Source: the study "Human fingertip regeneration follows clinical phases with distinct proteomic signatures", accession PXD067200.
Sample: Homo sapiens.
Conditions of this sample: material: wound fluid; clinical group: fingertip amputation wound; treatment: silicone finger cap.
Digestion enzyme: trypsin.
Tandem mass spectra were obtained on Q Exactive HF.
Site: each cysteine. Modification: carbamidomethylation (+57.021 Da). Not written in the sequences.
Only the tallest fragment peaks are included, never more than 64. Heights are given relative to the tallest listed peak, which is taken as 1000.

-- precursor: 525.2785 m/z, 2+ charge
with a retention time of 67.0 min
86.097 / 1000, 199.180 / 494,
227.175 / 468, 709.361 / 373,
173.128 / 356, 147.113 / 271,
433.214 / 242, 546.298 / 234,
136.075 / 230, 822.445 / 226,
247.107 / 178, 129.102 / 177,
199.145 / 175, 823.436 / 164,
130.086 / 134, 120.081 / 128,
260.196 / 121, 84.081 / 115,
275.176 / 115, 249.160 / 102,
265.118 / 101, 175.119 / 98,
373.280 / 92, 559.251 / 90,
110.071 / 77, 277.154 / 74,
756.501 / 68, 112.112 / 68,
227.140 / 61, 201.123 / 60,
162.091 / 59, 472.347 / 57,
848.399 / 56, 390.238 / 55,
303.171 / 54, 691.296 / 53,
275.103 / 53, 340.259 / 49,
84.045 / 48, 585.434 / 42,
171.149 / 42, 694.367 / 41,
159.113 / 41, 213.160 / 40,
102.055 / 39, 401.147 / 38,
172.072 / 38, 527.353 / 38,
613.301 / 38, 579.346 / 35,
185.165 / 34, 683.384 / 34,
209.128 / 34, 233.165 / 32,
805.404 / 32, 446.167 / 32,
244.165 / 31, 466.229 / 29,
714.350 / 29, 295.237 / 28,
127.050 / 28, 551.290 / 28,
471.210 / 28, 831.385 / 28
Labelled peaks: {"86.097": "L/I immonium", "147.113": "y1", "136.075": "Y immonium", "129.102": "y1-H2O", "199.145": "a2", "130.086": "y1-NH3", "260.196": "y2", "84.081": "K-NH3 immonium", "112.112": "a1", "227.140": "b2", "691.296": "b6", "84.045": "E-H2O immonium", "694.367": "y6", "102.055": "E immonium", "579.346": "y5", "209.128": "b2-H2O", "805.404": "y7-H2O", "471.210": "b4"}
Best candidate: (+26.02)-LSEDYGVLK, 75%